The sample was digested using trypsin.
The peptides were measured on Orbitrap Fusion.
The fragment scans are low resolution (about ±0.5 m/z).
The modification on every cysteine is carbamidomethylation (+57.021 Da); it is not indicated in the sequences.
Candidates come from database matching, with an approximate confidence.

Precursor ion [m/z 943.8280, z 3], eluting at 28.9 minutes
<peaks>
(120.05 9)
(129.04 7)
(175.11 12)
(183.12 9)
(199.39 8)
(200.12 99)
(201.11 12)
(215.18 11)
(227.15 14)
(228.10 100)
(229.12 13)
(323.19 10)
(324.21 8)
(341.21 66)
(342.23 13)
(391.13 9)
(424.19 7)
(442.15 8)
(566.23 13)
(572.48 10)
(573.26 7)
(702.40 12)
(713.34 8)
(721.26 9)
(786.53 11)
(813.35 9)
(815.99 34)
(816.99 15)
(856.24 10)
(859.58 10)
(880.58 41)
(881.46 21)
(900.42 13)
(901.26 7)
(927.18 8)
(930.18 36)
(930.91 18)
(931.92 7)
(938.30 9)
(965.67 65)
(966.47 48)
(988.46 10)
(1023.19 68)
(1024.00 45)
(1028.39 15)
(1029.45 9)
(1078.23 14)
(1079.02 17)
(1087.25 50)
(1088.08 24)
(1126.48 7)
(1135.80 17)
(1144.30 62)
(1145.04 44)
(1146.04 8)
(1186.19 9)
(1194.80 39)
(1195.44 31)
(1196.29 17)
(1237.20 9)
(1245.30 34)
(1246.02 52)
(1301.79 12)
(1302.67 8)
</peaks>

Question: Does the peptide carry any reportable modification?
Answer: Modifications to report: none.

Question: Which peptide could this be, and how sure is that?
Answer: NLITTNQDAVENLQMRPAANSLLFR
ID confidence: 99%
Not ruled out: none

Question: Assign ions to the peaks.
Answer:
175.11,y1
988.46,y9
702.40,y12^2
815.99,y14^2
880.58,y15^2
930.18,y16^2
965.67,y17^2
1023.19,y18^2
1087.25,y19^2
1144.30,y20^2
1194.80,y21^2
1245.30,y22^2
1301.79,y23^2
228.10,b2
341.21,b3
442.15,b4
900.42,b8
1126.48,y10-H2O
1078.23,y19-H2O^2
323.19,b3-H2O
424.19,b4-H2O
200.12,a2
120.05,F immonium
901.26,b8 iso1